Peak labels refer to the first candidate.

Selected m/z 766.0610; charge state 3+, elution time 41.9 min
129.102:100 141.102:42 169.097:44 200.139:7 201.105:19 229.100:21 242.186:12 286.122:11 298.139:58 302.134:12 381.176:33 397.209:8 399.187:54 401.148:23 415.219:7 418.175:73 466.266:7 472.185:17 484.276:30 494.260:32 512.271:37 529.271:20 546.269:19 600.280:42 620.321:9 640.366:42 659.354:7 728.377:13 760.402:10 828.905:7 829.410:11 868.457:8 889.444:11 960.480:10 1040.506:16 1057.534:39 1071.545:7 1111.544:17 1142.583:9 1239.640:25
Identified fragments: a2 141.10, b2 169.10, int(AK) 200.14, int(PM-CO) 201.11, int(PM) 229.10, int(LK) 242.19, int(PMG) 286.12, b3 298.14, int(AET) 302.13, b4-H2O 381.18, b4 399.19, y4-NH3 401.15, int(AETL) 415.22, y4 418.18, int(PMGN(deam)A) 472.19, a5 484.28, b5-H2O 494.26, b5 512.27, y10 2+ 529.27, y5 546.27, int(PMGN(deam)AK) 600.28, b12 2+ 620.32, b6 640.37, y6 659.35, y7 760.40, y16 2+ 828.91, y16 2+ isotope 829.41, b8 868.46, y8 889.44, y9 960.48, b10 1040.51, y10 1057.53, b11 1111.54, b12 1239.64
Match: PAETLKPMGN(deam)AKPAETLKPMGN
Match probability: 0.99
Modifications: deamidation on N10
Formula: C99H166N26O32S2
Calculated mass: 2295.1603 Da
Error: +0.4 ppm
Intensity explained: 85%
Measured neutral mass: 2295.161 Da
Residues whose order the peaks leave open: P1-A2, P7-M8, G9-N10, P19-N22

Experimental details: The sample is from Homo sapiens. Sample details: clinical group: histologically normal; time: adult; material: urinary bladder; extract: basic reversed-phase peptide fractionation; method: basic reversed-phase fractionation, LTQ Orbitrap Elite; fraction: 10. The spectra were recorded with HCD fragmentation.